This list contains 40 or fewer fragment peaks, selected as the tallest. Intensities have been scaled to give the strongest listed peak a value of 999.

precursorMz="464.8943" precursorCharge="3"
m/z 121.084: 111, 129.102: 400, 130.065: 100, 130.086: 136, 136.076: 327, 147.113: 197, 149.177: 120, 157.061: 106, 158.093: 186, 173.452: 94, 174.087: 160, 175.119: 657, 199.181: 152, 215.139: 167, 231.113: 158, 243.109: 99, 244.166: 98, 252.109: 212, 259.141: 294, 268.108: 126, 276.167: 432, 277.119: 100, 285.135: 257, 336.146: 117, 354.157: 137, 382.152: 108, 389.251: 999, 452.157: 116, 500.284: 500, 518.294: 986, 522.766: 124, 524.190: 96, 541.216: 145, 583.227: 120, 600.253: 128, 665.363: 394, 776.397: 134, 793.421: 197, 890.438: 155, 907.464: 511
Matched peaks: y1+ 175.119, y2+ 276.167, y3+ 389.251, y4+ 518.294, y5+ 665.363, y6+ 793.421, y7+ 907.464, y8++ 522.766, b5+ 600.253, y1-NH3+ 158.093, y2-NH3+ 259.141, y4-H2O+ 500.284, y6-NH3+ 776.397, y7-NH3+ 890.438, b5-NH3+ 583.227, a2+ 174.087, internal LT 215.139, internal NQ 243.109, internal HN 252.109, internal FE 277.119, internal FH 285.135
Suggested sequence: NSFHNQFELTR 99%
Formula: C61H89N19O19 | Theoretical neutral mass: 1391.6582 Da | Intensity explained: 71% | Neutral mass: 1391.661 Da | Order not shown by the fragments: N1-F3

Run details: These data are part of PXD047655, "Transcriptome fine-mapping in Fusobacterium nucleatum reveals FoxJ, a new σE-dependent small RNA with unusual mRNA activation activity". The sample was prepared from Fusobacterium nucleatum subsp. nucleatum ATCC 23726. The sample: strain: ATCC 23726; material: cells; genome: NZ_CP028109.1. Protein digestion was performed with trypsin. Instrument: Orbitrap Fusion (fragmentation by HCD).